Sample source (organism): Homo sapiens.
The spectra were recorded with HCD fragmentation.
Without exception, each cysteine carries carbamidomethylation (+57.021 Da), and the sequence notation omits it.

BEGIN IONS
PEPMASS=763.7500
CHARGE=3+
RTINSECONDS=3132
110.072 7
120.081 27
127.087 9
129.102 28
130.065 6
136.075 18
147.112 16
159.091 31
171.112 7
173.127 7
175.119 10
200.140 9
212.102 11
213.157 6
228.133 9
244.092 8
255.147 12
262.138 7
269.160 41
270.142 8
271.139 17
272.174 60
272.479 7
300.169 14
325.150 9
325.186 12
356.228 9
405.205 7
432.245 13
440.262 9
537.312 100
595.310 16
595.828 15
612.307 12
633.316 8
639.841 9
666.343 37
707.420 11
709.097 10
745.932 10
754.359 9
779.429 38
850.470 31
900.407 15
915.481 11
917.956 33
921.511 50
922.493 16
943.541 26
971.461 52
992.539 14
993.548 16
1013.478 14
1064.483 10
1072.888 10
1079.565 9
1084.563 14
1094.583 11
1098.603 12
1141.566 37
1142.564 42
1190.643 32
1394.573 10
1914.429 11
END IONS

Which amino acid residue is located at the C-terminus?
K (lysine).

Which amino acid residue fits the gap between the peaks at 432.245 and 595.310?
With a residue mass of 163.063, tyrosine (Y) matches the gap of 163.065.

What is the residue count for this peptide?
Its length is 21 residues.

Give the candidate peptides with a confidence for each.
LNVM[+15.9949]RIINEPTAAAIAYGLDK
Chance of being right: 90%

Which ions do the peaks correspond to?
129.102: y1-H2O, 136.075: Y immonium, 147.112: y1, 200.140: a2, 228.133: b2, 262.138: y2, 432.245: y4, 595.310: y5, 595.828: y12 2+, 666.343: y6, 779.429: y7, 850.470: y8, 921.511: y9, 992.539: y10, 993.548: y10 isotope, 1079.565: y20-H2O 2+, 1190.643: y12